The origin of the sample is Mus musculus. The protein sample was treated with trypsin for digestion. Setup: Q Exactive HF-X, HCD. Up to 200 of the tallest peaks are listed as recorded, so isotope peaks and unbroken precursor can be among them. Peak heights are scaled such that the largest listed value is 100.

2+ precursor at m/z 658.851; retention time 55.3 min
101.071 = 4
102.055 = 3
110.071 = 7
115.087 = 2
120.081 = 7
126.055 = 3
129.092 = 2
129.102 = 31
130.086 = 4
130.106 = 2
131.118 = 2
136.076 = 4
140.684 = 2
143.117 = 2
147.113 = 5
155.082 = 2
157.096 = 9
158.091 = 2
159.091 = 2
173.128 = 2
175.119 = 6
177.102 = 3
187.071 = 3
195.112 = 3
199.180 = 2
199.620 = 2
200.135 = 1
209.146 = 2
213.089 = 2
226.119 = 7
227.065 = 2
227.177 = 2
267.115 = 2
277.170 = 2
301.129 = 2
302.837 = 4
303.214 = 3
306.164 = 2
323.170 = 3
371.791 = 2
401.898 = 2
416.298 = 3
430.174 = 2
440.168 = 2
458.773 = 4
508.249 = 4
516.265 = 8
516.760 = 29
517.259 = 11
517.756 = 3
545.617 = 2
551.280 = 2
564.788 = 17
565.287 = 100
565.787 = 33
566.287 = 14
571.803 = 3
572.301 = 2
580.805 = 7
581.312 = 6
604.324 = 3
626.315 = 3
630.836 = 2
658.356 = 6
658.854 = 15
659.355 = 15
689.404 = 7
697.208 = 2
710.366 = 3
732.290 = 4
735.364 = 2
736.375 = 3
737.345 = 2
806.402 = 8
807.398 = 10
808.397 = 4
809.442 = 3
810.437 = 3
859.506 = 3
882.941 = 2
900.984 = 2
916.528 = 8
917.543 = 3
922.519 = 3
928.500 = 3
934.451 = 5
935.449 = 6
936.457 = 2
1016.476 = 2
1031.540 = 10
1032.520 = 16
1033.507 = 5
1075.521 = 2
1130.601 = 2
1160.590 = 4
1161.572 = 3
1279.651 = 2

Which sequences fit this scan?
* GVEDGGLSWLRK (very strong, 99%)

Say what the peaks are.
102.055 (imm E); 129.102 (a2); 130.086 (y1-NH3); 130.106 (a2 isotope); 147.113 (y1); 157.096 (b2); 159.091 (imm W); 303.214 (y2); 416.298 (y3); 440.168 (b5-H2O); 458.773 (y8++); 571.803 (y10-H2O++); 572.301 (y10-H2O++ isotope); 580.805 (y10++); 658.854 (precursor++); 659.355 (precursor++ isotope); 689.404 (y5); 859.506 (y7); 916.528 (y8); 1031.540 (y9); 1160.590 (y10)
Looks chimeric with: ADPPQAMNALMR, charge 2, m/z 657.82; its peaks: 175.119 (y1); 187.071 (b2); 604.324 (y5); 735.364 (y6); 806.402 (y7); 934.451 (y8)